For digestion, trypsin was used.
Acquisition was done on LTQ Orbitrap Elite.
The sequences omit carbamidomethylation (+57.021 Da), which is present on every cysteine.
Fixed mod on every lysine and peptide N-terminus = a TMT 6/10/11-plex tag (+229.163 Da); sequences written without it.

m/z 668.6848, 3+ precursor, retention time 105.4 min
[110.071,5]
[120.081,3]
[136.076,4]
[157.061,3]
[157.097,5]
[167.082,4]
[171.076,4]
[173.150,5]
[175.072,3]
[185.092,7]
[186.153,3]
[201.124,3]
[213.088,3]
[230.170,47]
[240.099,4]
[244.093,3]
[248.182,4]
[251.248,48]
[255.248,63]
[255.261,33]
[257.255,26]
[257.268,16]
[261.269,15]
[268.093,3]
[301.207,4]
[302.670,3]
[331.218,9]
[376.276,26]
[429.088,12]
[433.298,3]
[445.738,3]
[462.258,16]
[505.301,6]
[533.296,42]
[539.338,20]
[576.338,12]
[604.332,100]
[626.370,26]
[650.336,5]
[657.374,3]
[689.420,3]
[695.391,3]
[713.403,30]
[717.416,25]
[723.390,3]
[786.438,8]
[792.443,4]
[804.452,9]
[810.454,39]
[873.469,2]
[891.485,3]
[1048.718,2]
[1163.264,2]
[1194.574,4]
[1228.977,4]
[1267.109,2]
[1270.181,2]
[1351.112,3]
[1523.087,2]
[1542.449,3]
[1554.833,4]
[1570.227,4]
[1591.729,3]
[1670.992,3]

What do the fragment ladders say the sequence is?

The precursor sits at m/z 668.6848 with charge 3+, so the neutral mass is 2003.033 Da.

y series, read from the C-terminus, starting from water plus a proton (19.018):
y1 376.276: +357.258 = K(+229.16)
y2 539.338: +163.062 = Y
y3 626.370: +87.032 = S
y4 713.403: +87.033 = S
y5 810.454: +97.051 = P
The last y ion falls 1193.59 short of MH+, which corresponds to a stretch of undetermined residues

Reading from the N-terminal end, the b series starts at a proton (1.007):
b1 331.218: +330.211 = T with the terminal +229.16
b2 462.258: +131.040 = M
b3 533.296: +71.038 = A
b4 604.332: +71.036 = A
b5 717.416: +113.084 = L/I
b6 804.452: +87.036 = S
b7 891.485: +87.033 = S
b? 1194.574: +303.089 = a stretch of undetermined residues

That gives TMAALSS<303.089>PSSYK; these steps do not settle the rest. Each L may be isoleucine.

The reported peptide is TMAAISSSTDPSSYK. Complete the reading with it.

303.089 = STD (calculated 303.107)
Calculated mass 2003.029 Da; observed 2003.033 Da.

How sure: 99%
Marked peaks:
- 136.076: immonium Y
- 157.061: int SS-H2O
- 157.097: int PS-CO
- 167.082: int PS-H2O
- 175.072: int SS
- 185.092: int PS
- 201.124: int IS
- 213.088: int DP
- 230.170: tag ion
- 331.218: b1
- 376.276: y1
- 462.258: b2
- 505.301: a3
- 533.296: b3
- 539.338: y2
- 576.338: a4
- 604.332: b4
- 626.370: y3
- 689.420: a5
- 695.391: y4-H2O
- 713.403: y4
- 717.416: b5
- 786.438: b6-H2O
- 792.443: y5-H2O
- 804.452: b6
- 810.454: y5
- 873.469: b7-H2O
- 891.485: b7
- 1194.574: b10